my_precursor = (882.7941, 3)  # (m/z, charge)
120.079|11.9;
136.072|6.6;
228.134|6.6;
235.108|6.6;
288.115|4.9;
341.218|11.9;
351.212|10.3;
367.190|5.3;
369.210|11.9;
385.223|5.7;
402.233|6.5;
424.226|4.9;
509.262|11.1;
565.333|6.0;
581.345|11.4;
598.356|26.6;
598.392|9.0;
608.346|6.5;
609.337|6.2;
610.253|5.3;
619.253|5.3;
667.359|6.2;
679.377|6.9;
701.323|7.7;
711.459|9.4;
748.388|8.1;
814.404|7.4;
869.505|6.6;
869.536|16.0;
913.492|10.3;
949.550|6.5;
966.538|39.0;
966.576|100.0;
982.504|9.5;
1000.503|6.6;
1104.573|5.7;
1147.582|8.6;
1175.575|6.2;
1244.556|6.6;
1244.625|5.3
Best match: FSAPPNSLVSFFDASLPGTLPVLNR, 90%
Modifications: none | Formula: C123H188N30O35 | Error: -9.4 ppm | Intensity explained: 55% | Bonds covered: 10 of 24 | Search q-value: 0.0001 | Species: Homo sapiens
What each peak is:
120.079|11.9 <imm. F>;
136.072|6.6 <?>;
228.134|6.6 <internal-LN>;
235.108|6.6 <b2>;
288.115|4.9 <?>;
341.218|11.9 <?>;
351.212|10.3 <?>;
367.190|5.3 <?>;
369.210|11.9 <?>;
385.223|5.7 <y3-NH3>;
402.233|6.5 <?>;
424.226|4.9 <?>;
509.262|11.1 <?>;
565.333|6.0 <internal-PGTLPV>;
581.345|11.4 <y5-NH3>;
598.356|26.6 <y5>;
598.392|9.0 <?>;
608.346|6.5 <?>;
609.337|6.2 <?>;
610.253|5.3 <?>;
619.253|5.3 <?>;
667.359|6.2 <?>;
679.377|6.9 <?>;
701.323|7.7 <b7>;
711.459|9.4 <y6>;
748.388|8.1 <?>;
814.404|7.4 <b8>;
869.505|6.6 <y8>;
869.536|16.0 <?>;
913.492|10.3 <b9>;
949.550|6.5 <y9-NH3>;
966.538|39.0 <?>;
966.576|100.0 <y9>;
982.504|9.5 <b10-H2O>;
1000.503|6.6 <b10>;
1104.573|5.7 <?>;
1147.582|8.6 <b11>;
1175.575|6.2 <?>;
1244.556|6.6 <?>;
1244.625|5.3 <?>

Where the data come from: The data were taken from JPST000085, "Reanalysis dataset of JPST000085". The sample derives from Homo sapiens. Sample details: strain: 585A1 induced pluripotent stem cell line; material: cells. The digest was prepared with trypsin. Instrument: TripleTOF 5600.